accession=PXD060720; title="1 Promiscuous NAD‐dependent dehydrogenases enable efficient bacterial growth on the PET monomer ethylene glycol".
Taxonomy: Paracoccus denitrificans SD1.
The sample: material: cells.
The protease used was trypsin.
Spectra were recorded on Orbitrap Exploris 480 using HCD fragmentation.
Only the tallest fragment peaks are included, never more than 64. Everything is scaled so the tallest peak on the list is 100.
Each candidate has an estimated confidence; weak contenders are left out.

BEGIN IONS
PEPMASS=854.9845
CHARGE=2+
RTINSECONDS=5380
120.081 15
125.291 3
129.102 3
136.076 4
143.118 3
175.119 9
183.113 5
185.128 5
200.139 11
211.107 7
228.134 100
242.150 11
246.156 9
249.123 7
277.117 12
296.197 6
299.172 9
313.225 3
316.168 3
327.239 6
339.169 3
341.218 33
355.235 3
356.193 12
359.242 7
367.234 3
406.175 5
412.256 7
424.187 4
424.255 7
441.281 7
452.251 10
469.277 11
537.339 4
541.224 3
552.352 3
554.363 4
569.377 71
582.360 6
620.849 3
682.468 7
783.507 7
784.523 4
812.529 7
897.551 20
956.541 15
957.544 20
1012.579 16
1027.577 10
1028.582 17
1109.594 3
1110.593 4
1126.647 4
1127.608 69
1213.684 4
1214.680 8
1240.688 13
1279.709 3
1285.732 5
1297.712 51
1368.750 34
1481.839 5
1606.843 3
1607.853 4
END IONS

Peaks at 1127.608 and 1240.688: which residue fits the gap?
With a residue mass of 113.084, leucine or isoleucine (L/I) matches the gap of 113.080.

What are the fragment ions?
y1+ +R 175.119
y2+ +A 246.156
y3+ +L 359.242
y5+ +PI 569.377
y6+ +I 682.468
y7+ +T 783.507
y8+ +N 897.551
y9+ +D 1012.579
y10+ +N[+0.9840] 1127.608
y11+ +L 1240.688
y11++ 620.849
y12+ +G 1297.712
y13+ +A 1368.750
y14+ +I 1481.839
b2+ +IN 228.134
b3+ +I 341.218
b4+ +A 412.256
b5+ +G 469.277
b6+ +L 582.360
y5-NH3+ 552.352
y10-H2O+ 1109.594
y12-H2O+ 1279.709
b2-NH3+ 211.107
b5-NH3+ 452.251
a2+ 200.139
a3+ 313.225
a5+ 441.281
a6+ 554.363
int IA 185.128
int IAG 242.150
int NIA 299.172
int IAGL 355.235
int NIAG 356.193

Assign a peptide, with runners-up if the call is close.
#1 INIAGLN[+0.9840]DNTIPILAR (prob. 0.99)

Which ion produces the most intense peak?
The signal at m/z 228.134 is annotated b2+: the first 2 residues (IN), charge 1+.

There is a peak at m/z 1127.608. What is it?
Ion: y10+. m/z: 1127.608. Corresponds to the last 10 residues (NDNTIPILAR), charge 1+.

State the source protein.
Aromatic-amino-acid aminotransferase (tyrB, P95468), residues 372 to 387.